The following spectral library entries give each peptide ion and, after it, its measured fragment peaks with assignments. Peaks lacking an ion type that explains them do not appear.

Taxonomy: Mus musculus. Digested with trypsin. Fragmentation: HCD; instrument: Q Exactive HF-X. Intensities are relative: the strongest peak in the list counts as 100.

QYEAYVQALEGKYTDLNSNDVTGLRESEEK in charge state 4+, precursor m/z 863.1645
258.145 13 y(2)-H2O
264.134 32 a(2)
275.102 26 b(2)-NH3
276.156 18 y(2)
292.129 13 b(2)
313.187 4 internal-QAL
315.165 4 internal-EGK
317.110 4 internal-SND
364.151 11 internal-YEA
391.198 7 internal-YVQ
404.145 52 b(3)-NH3
421.172 9 b(3)
474.193 8 b(4)-H2O
475.182 55 b(4)-NH3
524.764 5 y(9)^2
574.303 16 y(10)^2
637.261 13 b(5)-H2O
638.248 21 b(5)-NH3
688.834 4 y(12)^2
736.327 12 b(6)-H2O
752.361 11 y(20)^3
789.375 19 y(14)^2
858.658 42 parent-H2O^4
858.907 100 parent-NH3^4
859.158 84 parent-NH3^4 iso1
932.464 30 y(25)^3
1035.486 44 y(18)^2
1048.522 41 y(9)
1090.517 33 y(19)-H2O^2
1128.047 32 y(20)^2
1192.571 23 y(21)^2
1249.113 18 y(22)^2
1284.625 20 y(23)^2
1340.153 8 y(24)-NH3^2
1348.656 9 y(24)^2
1463.701 8 y(13)
1577.735 5 y(14)
1690.836 5 y(15)
Estimated confidence: near certain, 99%